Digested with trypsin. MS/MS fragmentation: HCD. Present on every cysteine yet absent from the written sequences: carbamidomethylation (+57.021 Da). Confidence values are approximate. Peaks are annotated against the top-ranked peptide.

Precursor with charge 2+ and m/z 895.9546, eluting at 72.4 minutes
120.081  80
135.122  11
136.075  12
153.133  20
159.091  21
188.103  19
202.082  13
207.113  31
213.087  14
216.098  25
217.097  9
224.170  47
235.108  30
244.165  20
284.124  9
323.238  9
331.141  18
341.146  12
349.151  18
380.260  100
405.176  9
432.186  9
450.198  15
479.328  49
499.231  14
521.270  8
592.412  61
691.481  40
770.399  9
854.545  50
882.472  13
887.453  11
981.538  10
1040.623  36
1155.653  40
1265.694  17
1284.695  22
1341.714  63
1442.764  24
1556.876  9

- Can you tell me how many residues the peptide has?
  Peptide length = 16 residues.

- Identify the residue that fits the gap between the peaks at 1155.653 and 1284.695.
  The separation is 129.042, consistent with glutamate (E) at residue mass 129.043.

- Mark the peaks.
  m/z 153.133: y1 +K(+6.02)
m/z 224.170: y2 +A
m/z 323.238: y3 +V
m/z 380.260: y4 +G
m/z 479.328: y5 +V
m/z 592.412: y6 +L
m/z 691.481: y7 +V
m/z 854.545: y8 +Y
m/z 1040.623: y9 +W
m/z 1155.653: y10 +D
m/z 1284.695: y11 +E
m/z 1341.714: y12 +G
m/z 1442.764: y13 +T
m/z 235.108: b2 +FS
m/z 349.151: b3 +N
m/z 450.198: b4 +T
m/z 135.122: y1-H2O
m/z 770.399: y14-NH3++
m/z 217.097: b2-H2O
m/z 331.141: b3-H2O
m/z 432.186: b4-H2O
m/z 207.113: a2
m/z 188.103: int(NT-CO)
m/z 202.082: int(SN)
m/z 216.098: int(NT)
m/z 120.081: immonium F
m/z 136.075: immonium Y
m/z 159.091: immonium W

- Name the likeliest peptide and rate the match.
  FSNTGEDWYVLVGVAK(+6.02) (prob. 99%)

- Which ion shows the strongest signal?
  mz=380.260; ion=y4; description=the last 4 residues (GVAK), charge 1+

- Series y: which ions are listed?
  y1, y2, y3, y4, y5, y6, y7, y8, y9, y10, y11, y12 and y13.

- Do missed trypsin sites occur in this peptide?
  Zero missed sites.

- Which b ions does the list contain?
  b2, b3 and b4.